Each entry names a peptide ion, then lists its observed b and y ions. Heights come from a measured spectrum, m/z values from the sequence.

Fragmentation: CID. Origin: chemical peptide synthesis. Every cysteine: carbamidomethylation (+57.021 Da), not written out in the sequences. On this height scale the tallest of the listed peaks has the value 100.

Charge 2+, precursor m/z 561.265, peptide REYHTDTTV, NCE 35
219.134 18 y2
286.151 9 b2
293.640 4 b4^2+
320.182 8 y3
344.164 9 b5^2+
401.678 84 b6^2+
435.209 4 y4
449.214 19 b3
452.201 99 b7^2+
483.214 2 y8^2+
502.725 100 b8^2+
536.256 15 y5
586.273 69 b4
673.315 12 y6
687.321 32 b5
802.348 49 b6
836.378 5 y7
903.396 24 b7
965.421 1 y8
1004.443 2 b8

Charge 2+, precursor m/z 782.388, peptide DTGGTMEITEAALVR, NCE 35
274.103 11 b3
274.187 11 y2
331.125 3 b4
380.222 2 y7^2+
387.271 29 y3
432.173 7 b5
458.309 29 y4
501.285 2 y9^2+
529.346 23 y5
563.213 12 b6
617.329 8 y11^2+
645.840 12 y12^2+
658.388 31 y6
674.350 31 y13^2+
692.256 30 b7
724.874 94 y14^2+
759.436 100 y7
805.340 24 b8
872.520 49 y8
906.387 10 b9
1001.563 48 y9
1035.430 10 b10
1106.467 16 b11
1132.603 26 y10
1177.504 22 b12
1233.651 7 y11
1290.588 14 b13
1290.672 14 y12
1347.694 3 y13
1389.657 22 b14

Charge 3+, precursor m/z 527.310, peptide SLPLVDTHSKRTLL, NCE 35
201.123 4 b2
245.186 1 y2
298.176 1 b3
346.234 1 y3
359.235 1 y6^2+
411.260 1 b4
478.288 4 y8^2+
502.335 1 y4
510.329 1 b5
535.801 1 y9^2+
585.336 4 y10^2+
625.356 1 b6
630.430 1 y5
641.878 2 y11^2+
668.373 1 b12^2+
690.404 100 y12^2+
717.462 1 y6
724.915 1 b13^2+
726.403 1 b7
746.946 1 y13^2+
854.521 1 y7
863.462 1 b8
955.568 1 y8
1070.595 1 y9

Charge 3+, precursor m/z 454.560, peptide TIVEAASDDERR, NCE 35
166.114 1 y2^2+
175.119 1 y1
215.139 12 b2
230.635 1 y3^2+
288.148 1 y4^2+
314.207 1 b3
331.220 1 y2
345.662 1 y5^2+
389.178 1 y6^2+
424.696 1 y7^2+
443.250 2 b4
460.215 1 y8^2+
460.263 1 y3
514.287 1 b5
524.736 6 y9^2+
574.271 100 y10^2+
575.290 12 y4
585.324 1 b6
630.813 1 y11^2+
672.356 1 b7
690.317 1 y5
787.383 1 b8
902.410 1 b9
1031.453 1 b10

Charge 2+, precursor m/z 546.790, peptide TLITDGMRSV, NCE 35
205.118 6 y2
215.139 52 b2
275.144 1 y5^2+
328.223 24 b3
361.219 14 y3
383.182 1 y7^2+
429.271 13 b4
439.724 37 y8^2+
444.734 6 b8^2+
488.250 23 b9^2+
492.260 6 y4
496.266 3 y9^2+
549.281 1 y5
601.319 2 b6
664.308 34 y6
732.360 5 b7
765.356 100 y7
878.440 79 y8
888.461 14 b8
975.493 3 b9
991.524 1 y9

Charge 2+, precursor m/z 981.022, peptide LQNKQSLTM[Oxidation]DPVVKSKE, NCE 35
276.155 1 y2
356.193 1 b3
363.187 4 y3
457.259 1 b8^2+
484.288 2 b4
491.282 14 y4
530.776 1 b9^2+
588.290 1 b10^2+
590.351 8 y5
612.346 9 b5
631.837 1 y11^2+
636.816 1 b11^2+
675.353 1 y12^2+
686.350 1 b12^2+
689.419 1 y6
699.378 3 b6
735.885 2 b13^2+
739.382 1 y13^2+
786.472 100 y7
799.932 3 b14^2+
803.429 5 y14^2+
812.462 8 b7
843.448 8 b15^2+
860.451 12 y15^2+
901.499 6 y8
907.496 62 b16^2+
913.510 4 b8
1048.534 2 y9
1060.546 3 b9
1149.582 8 y10
1175.573 71 b10
1262.666 3 y11
1272.625 1 b11
1349.698 9 y12
1371.694 5 b12
1470.762 11 b13
1477.757 3 y13
1598.857 5 b14
1605.852 1 y14
1685.889 1 b15
1719.895 1 y15

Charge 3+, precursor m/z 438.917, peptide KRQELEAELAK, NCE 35
143.105 1 b2^2+
147.113 16 y1
166.121 1 y3^2+
207.135 2 b3^2+
218.150 16 y2
230.642 2 y4^2+
266.160 4 y5^2+
271.656 8 b4^2+
285.203 6 b2
328.198 25 b5^2+
331.234 33 y3
387.224 7 y7^2+
392.719 24 b6^2+
413.262 4 b3
451.745 11 y8^2+
460.277 22 y4
492.759 34 b8^2+
515.774 18 y9^2+
531.314 100 y5
542.305 14 b4
549.301 28 b9^2+
584.820 34 b10^2+
593.825 75 y10^2+
655.389 8 b5
660.356 73 y6
773.440 12 y7
784.431 5 b6
855.468 4 b7
902.483 1 y8
984.511 2 b8
1030.542 1 y9
1097.595 1 b9

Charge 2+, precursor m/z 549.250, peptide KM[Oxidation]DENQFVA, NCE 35
189.123 2 y2
276.138 1 b2
336.192 1 y3
381.658 1 b6^2+
391.165 1 b3
455.192 12 b7^2+
464.250 1 y4
504.726 100 b8^2+
520.207 2 b4
578.293 1 y5
634.250 1 b5
707.336 1 y6
762.309 3 b6
822.363 1 y7
909.377 11 b7
1008.445 1 b8

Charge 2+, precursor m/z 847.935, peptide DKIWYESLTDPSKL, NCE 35
244.129 2 b2
260.197 4 y2
347.229 3 y3
357.213 14 b3
387.224 1 y7^2+
444.282 78 y4
495.261 1 y9^2+
518.261 1 b8^2+
543.293 14 b4
559.309 10 y5
626.298 1 b10^2+
660.356 13 y6
669.832 1 y11^2+
674.825 1 b11^2+
706.356 16 b5
718.341 1 b12^2+
726.374 1 y12^2+
773.440 12 y7
782.388 8 b13^2+
790.422 26 y13^2+
835.398 13 b6
860.472 21 y8
922.430 7 b7
989.515 29 y9
1035.515 16 b8
1136.562 18 b9
1152.578 52 y10
1251.589 100 b10
1338.658 73 y11
1348.642 1 b11
1435.674 9 b12
1451.742 28 y12
1563.769 1 b13

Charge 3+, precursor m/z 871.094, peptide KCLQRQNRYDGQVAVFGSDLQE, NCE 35
276.119 2 y2
289.133 1 b2
389.203 3 y3
402.217 1 b3
464.743 1 b7^2+
504.230 1 y4
530.276 1 b4
542.793 1 b8^2+
591.262 1 y5
624.325 3 b9^2+
648.284 10 y6
681.838 42 b10^2+
686.377 1 b5
710.349 2 b11^2+
774.378 7 b12^2+
795.352 23 y7
814.435 1 b6
823.913 27 b13^2+
842.402 2 y15^2+
859.431 25 b14^2+
894.420 9 y8
899.424 1 y16^2+
908.965 100 b15^2+
928.478 1 b7
963.453 1 y17^2+
965.457 4 y9
982.500 55 b16^2+
1011.010 10 b17^2+
1041.504 1 y18^2+
1054.526 7 b18^2+
1064.526 2 y10
1084.579 1 b8
1105.533 2 y19^2+
1162.075 2 y20^2+
1192.584 1 y11
1232.611 14 b21^2+
1242.090 19 y21^2+
1247.643 1 b9
1249.606 5 y12
1362.670 1 b10
1364.633 1 y13
1419.691 1 b11
1527.696 1 y14
1547.750 1 b12
1683.797 1 y15
1797.840 1 y16

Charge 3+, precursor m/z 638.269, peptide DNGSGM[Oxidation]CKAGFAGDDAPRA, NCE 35
230.077 2 b2
246.156 1 y2
265.140 1 y5^2+
287.099 2 b3
322.654 1 y6^2+
343.209 15 y3
351.164 1 y7^2+
374.131 2 b4
386.683 8 y8^2+
414.246 24 y4
431.152 1 b5
433.660 1 b8^2+
460.217 10 y9^2+
469.179 2 b9^2+
488.728 6 y10^2+
497.689 4 b10^2+
524.246 2 y11^2+
529.273 23 y5
571.224 19 b11^2+
578.188 6 b6
588.294 15 y12^2+
606.742 37 b12^2+
644.300 10 y6
668.309 10 y13^2+
692.766 16 b14^2+
701.321 100 y7
738.218 4 b7
741.827 13 y14^2+
750.280 15 b15^2+
770.338 29 y15^2+
772.358 38 y8
785.798 14 b16^2+
813.854 20 y16^2+
834.325 6 b17^2+
842.364 43 y17^2+
866.313 3 b8
899.386 1 y18^2+
912.375 3 b18^2+
919.427 4 y9
937.350 3 b9
976.448 7 y10
994.372 4 b10
1047.485 1 y11
1141.440 3 b11
1175.580 1 y12
1212.477 1 b12
1335.611 1 y13
1384.526 1 b14

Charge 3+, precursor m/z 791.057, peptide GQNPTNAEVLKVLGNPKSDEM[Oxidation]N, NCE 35
280.096 1 y2
300.130 3 b3
397.183 1 b4
409.139 1 y3
418.676 1 y7^2+
475.698 1 y8^2+
498.231 1 b5
504.209 1 y9^2+
524.166 1 y4
560.751 1 y10^2+
610.285 1 y11^2+
611.198 1 y5
612.274 1 b6
626.338 1 b12^2+
674.332 4 y12^2+
682.880 2 b13^2+
683.311 3 b7
711.391 2 b14^2+
730.874 2 y13^2+
739.293 1 y6
768.412 2 b15^2+
780.409 8 y14^2+
812.353 1 b8
816.939 1 b16^2+
836.345 5 y7
844.930 3 y15^2+
880.448 5 y16^2+
880.986 5 b17^2+
911.422 1 b9
924.502 1 b18^2+
937.470 3 y17^2+
950.388 3 y8
982.016 3 b19^2+
987.994 4 y18^2+
1007.410 8 y9
1024.506 1 b10
1036.520 100 y19^2+
1046.537 5 b20^2+
1093.542 87 y20^2+
1120.055 12 b21^2+
1120.494 12 y10
1152.601 1 b11
1219.562 1 y11
1251.669 1 b12
1347.657 1 y12
1364.753 1 b13
1421.775 1 b14
1535.818 1 b15
1559.810 1 y14
1873.932 1 y17

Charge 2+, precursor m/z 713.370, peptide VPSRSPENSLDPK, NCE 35
244.166 25 y2
284.160 1 b3
337.179 1 y6^2+
359.193 1 y3
377.198 1 b7^2+
434.220 1 b8^2+
440.262 1 b4
472.277 1 y4
477.736 1 b9^2+
493.743 1 y9^2+
527.294 1 b5
534.278 1 b10^2+
559.309 1 y5
571.794 1 y10^2+
591.791 3 b11^2+
615.310 1 y11^2+
624.346 1 b6
640.318 1 b12^2+
663.836 1 y12^2+
673.352 2 y6
753.389 2 b7
802.394 1 y7
867.432 1 b8
899.447 1 y8
954.464 1 b9
986.479 1 y9
1067.548 3 b10
1142.580 1 y10
1182.575 100 b11
1229.612 1 y11
1279.628 1 b12
1326.665 1 y12